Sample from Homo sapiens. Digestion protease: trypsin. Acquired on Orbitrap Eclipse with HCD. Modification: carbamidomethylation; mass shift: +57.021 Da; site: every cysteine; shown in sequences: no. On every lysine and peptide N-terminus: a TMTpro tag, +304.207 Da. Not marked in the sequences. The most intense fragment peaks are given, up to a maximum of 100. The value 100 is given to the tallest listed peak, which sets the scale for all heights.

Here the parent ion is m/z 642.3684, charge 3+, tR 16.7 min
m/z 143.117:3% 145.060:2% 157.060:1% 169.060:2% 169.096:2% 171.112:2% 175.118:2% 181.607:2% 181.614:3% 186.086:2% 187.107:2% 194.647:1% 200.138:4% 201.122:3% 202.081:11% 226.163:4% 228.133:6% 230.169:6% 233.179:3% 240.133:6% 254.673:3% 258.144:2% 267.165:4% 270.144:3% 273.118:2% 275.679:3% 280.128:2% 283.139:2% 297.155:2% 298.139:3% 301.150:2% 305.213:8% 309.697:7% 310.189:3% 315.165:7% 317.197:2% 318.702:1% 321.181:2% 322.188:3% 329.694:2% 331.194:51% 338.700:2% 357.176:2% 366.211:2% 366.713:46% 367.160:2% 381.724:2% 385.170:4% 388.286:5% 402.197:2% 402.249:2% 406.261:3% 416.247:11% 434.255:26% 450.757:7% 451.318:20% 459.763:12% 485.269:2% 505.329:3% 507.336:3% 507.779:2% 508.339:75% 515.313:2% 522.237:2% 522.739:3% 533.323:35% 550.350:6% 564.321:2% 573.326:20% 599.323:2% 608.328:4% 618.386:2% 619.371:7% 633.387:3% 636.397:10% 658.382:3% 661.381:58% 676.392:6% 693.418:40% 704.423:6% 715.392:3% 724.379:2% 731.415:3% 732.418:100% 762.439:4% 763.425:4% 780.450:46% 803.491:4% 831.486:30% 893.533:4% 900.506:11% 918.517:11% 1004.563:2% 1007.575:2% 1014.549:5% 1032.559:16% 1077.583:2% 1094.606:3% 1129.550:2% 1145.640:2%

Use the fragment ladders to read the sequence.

With a charge of 3+, the precursor at m/z 642.3684 amounts to 1924.083 Da as a neutral molecule.

Here is the y series, read from the C-terminus and starting from water plus a proton (19.018):
y1 451.318: +432.300 = K(+304.21)
y2 508.339: +57.021 = G
y3 636.397: +128.058 = Q
y4 693.418: +57.021 = G
y5 780.450: +87.032 = S
y6 893.533: +113.083 = L/I
y7 1007.575: +114.042 = N
y8 1094.606: +87.031 = S
Last y -> MH+ (whole peptide): 830.48 = an open gap

b ladder, starting at 1.007 for a proton, read from the N-terminus:
b1 434.255: +433.248 = E with the terminal +304.21
b2 533.323: +99.068 = V
b3 661.381: +128.058 = Q
b4 732.418: +71.037 = A
b5 831.486: +99.068 = V
b6 918.517: +87.031 = S
b7 1032.559: +114.042 = N
b8 1145.640: +113.081 = L/I

Sequence matched: EVQAVSNLSGQGK (theoretical mass 1924.087 Da). Caveat: nothing in these steps tells L from I.

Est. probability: 0.99
Peak labels: [(732.42, "b4"), (508.34, "y2"), (661.38, "b3"), (780.45, "y5"), (693.42, "y4"), (533.32, "b2"), (831.49, "b5"), (434.26, "b1"), (451.32, "y1"), (1032.56, "b7"), (202.08, "int(SN)"), (900.51, "b6-18"), (918.52, "b6"), (636.40, "y3"), (305.21, "cleaved tag"), (619.37, "y3-17"), (315.17, "int(SNL)"), (704.42, "a4"), (228.13, "int(VQ)"), (240.13, "int(AVS-18)"), (676.39, "y4-17"), (1014.55, "b7-18"), (803.49, "a5"), (200.14, "int(VQ-28)"), (893.53, "y6"), (763.43, "y5-17"), (762.44, "y5-18"), (226.16, "y1^2"), (633.39, "a3"), (254.67, "y2^2"), (201.12, "int(LS)"), (310.19, "y3-17^2"), (505.33, "a2"), (143.12, "int(AV-28)"), (1094.61, "y8"), (715.39, "b4-17"), (406.26, "a1"), (145.06, "int(SG)"), (338.70, "y4-17^2"), (186.09, "int(GQ)"), (1145.64, "b8"), (515.31, "b2-18"), (258.14, "int(AVS)"), (1004.56, "a7"), (187.11, "int(VS)"), (381.72, "y5-18^2"), (618.39, "y3-18"), (402.20, "int(SNLS)"), (1007.58, "y7"), (297.16, "int(SNL-18)"), (273.12, "int(SGQ)"), (283.14, "int(VSN-18)"), (169.10, "int(VS-18)"), (301.15, "int(VSN)"), (171.11, "int(AV)"), (1077.58, "y8-17"), (318.70, "y3^2")]